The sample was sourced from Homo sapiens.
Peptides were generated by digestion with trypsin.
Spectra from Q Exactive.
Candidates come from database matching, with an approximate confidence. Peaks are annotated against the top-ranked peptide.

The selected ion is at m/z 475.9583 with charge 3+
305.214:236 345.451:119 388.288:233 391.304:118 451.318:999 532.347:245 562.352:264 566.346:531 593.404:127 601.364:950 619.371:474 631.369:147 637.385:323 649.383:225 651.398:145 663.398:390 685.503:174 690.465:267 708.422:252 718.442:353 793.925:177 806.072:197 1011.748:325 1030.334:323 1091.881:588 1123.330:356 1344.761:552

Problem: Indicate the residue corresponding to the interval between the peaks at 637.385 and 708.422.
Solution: Peak-to-peak difference 71.037; matches alanine (A), residue mass 71.037.

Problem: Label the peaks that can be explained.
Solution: [(305.214, "cleaved tag"), (451.318, "y1+"), (532.347, "b2+"), (566.346, "y2+"), (601.364, "b3-H2O+"), (619.371, "b3+"), (637.385, "y3+"), (708.422, "y4+"), (718.442, "b4+")]

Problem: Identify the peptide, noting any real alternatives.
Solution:
  [TMTpro]-NLSVAADK[TMTpro]: 0.99

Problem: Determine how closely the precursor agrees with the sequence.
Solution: m/z (calc) = 475.9568; error = +3.3 ppm.

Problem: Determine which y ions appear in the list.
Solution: y1, y2, y3 and y4.

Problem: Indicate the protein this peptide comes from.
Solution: Tyrosine-protein kinase JAK1 (JAK1, P23458), residues 769 to 776.

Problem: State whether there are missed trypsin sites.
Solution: No missed cleavages.